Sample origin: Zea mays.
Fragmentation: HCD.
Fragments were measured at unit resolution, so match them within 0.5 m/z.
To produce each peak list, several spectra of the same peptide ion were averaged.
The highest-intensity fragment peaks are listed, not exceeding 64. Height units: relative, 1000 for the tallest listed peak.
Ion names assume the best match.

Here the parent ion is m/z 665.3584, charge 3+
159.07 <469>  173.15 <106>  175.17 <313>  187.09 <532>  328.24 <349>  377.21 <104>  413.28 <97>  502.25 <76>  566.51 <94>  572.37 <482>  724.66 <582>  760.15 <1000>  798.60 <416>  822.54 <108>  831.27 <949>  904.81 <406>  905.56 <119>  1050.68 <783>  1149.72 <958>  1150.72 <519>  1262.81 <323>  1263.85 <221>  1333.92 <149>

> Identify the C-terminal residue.
Arginine (R).

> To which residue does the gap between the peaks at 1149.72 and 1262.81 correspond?
The peaks are 113.09 apart, matching leucine or isoleucine (L/I) with residue mass 113.08.

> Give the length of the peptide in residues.
18 residues long.

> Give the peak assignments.
760.15 y13^2; 1149.72 y9; 831.27 y15^2; 1050.68 y8; 724.66 y12^2; 187.09 b2; 1150.72 y9 iso1; 572.37 y4; 159.07 a2; 798.60 y6; 904.81 y16^2; 1262.81 y10; 175.17 y1; 1263.85 y10 iso1; 1333.92 y11; 377.21 a4; 566.51 y9-H2O^2

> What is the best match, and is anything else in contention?
GEFAAANAIVDHLIFHLR
Conf.: 99%